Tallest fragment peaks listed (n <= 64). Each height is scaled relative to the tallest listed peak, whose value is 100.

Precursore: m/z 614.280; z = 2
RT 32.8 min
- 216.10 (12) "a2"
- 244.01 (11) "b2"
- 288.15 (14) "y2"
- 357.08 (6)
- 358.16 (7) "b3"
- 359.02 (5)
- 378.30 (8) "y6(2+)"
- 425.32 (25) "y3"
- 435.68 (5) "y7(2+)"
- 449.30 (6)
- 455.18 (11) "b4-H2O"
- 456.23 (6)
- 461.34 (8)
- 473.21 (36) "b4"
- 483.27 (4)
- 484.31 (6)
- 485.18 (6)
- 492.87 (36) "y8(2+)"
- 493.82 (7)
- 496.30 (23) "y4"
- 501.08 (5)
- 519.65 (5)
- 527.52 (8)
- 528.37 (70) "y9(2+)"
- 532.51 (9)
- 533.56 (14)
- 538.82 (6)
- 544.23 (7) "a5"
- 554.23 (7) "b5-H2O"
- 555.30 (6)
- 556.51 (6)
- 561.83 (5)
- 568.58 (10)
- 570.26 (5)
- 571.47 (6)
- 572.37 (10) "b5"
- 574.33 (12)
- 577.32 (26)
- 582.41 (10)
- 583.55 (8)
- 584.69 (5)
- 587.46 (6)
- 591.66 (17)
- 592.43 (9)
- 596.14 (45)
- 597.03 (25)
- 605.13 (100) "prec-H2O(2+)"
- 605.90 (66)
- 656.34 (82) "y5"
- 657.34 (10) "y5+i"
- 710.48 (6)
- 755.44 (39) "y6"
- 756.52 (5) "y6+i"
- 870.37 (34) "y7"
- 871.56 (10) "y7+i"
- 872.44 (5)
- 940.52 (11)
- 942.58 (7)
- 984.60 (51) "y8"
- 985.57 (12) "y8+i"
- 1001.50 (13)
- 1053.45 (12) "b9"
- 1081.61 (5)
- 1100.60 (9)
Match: D[Carbamidomethyl]ANDVC[Carbamidomethyl]AHIR (45%); alternatively [Carbamidomethyl]-DANDVC[Carbamidomethyl]AHIR (25%)
Positional isomers that this scan does not fully resolve.
Neutral mass: 1226.545 Da

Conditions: The specimen is from Bacillus subtilis subsp. subtilis str. 168. The digesting enzyme was trypsin. These are CID spectra. Low-resolution MS/MS; allow 0.5 m/z on fragment masses.